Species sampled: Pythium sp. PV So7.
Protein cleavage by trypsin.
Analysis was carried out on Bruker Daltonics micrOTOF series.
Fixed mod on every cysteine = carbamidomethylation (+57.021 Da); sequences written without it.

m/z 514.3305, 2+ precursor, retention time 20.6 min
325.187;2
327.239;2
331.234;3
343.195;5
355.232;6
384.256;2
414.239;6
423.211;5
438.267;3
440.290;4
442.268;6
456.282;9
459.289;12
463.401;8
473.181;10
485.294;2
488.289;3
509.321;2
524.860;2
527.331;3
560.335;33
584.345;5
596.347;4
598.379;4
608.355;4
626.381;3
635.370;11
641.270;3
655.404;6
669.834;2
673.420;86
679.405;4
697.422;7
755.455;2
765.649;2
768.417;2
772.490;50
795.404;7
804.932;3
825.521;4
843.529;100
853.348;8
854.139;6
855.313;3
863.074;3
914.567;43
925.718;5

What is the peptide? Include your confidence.
LAAVLTQLAK (confidence 0.99)

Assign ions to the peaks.
325.19: int. LTQ-H2O; 327.24: a4; 331.23: y3; 343.20: int. LTQ; 355.23: b4; 442.27: y4-NH3; 456.28: int. LTQL; 459.29: y4; 560.34: y5; 655.40: y6-H2O; 673.42: y6; 679.41: b7-H2O; 697.42: b7; 755.46: y7-NH3; 772.49: y7; 825.52: y8-H2O; 843.53: y8; 914.57: y9